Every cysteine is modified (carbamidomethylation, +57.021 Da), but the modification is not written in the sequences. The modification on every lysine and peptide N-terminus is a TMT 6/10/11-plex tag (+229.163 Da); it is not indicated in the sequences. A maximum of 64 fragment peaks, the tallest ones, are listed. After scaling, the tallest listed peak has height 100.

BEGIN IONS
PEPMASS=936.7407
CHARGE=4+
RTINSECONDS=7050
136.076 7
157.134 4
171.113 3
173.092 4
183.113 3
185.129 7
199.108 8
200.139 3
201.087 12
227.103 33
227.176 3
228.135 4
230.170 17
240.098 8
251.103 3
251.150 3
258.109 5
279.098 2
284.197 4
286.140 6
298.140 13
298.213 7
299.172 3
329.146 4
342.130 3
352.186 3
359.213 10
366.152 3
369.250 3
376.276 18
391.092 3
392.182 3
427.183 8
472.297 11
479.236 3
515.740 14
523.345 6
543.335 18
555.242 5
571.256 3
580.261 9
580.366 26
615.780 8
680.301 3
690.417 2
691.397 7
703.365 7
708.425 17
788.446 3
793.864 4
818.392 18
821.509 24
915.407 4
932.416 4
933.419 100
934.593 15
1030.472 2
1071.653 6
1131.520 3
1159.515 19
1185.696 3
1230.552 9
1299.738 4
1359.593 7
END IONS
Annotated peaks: b6 at 933.419 | internal-PE at 227.103 | y3 at 580.366 | y5 at 821.509 | b8 at 1159.515 | b5 at 818.392 | b3 at 543.335 | y1 at 376.276 | y4 at 708.425 | tag ion at 230.170 | y6 at 934.593 | internal-PEA at 298.140 | internal-EA at 201.087 | b2 at 472.297 | b1 at 359.213 | b9 at 1230.552 | internal-PEAE at 427.183 | internal-EQ-H2O at 240.098 | internal-PE-CO at 199.108 | y4-NH3 at 691.397 | internal-ALL at 298.213 | b4 at 703.365 | internal-LA at 185.129 | b10 at 1359.593 | imm(Y) at 136.076 | y2 at 523.345 | y7 at 1071.653 | internal-AVD at 286.140 | internal-EQ at 258.109 | internal-PEAEQ at 555.242 | internal-AEQ at 329.146 | internal-LA-CO at 157.134 | internal-QV at 228.135 | internal-VAL at 284.197 | internal-EA-CO at 173.092 | y9 at 1299.738 | b6-H2O at 915.407 | internal-QVA at 299.172 | internal-VA at 171.113 | internal-DY-CO at 251.103 | internal-LL at 227.176 | internal-NNH at 366.152 | internal-CDD at 391.092 | internal-LNNH at 479.236 | a8 at 1131.520 | internal-ALLA at 369.250 | y11²⁺ at 788.446 | internal-QV-CO at 200.139 | internal-HL at 251.150 | internal-DYL at 392.182 | y8 at 1185.696 | internal-DPE at 342.130 | internal-DY at 279.098 | y4-H2O at 690.417 | b7 at 1030.472
Proposed peptides:
1) ELACDDPEAEQVALLAVDYLNNHLLQGFK: 99%
PTMs: only the fixed ones
Backbone bonds with an ion: 20 of 28
Source protein: Alpha-2-HS-glycoprotein (Ahsg, P29699)
Position in protein: 29-57
Species: Mus musculus

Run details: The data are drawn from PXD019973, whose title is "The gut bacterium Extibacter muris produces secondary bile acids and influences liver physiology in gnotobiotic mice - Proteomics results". Taxonomy: Mus musculus. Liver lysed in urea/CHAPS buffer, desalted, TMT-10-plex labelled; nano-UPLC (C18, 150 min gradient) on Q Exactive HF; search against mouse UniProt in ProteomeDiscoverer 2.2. Sample conditions: material: liver. Proteolytic enzyme: trypsin. Run on Q Exactive HF.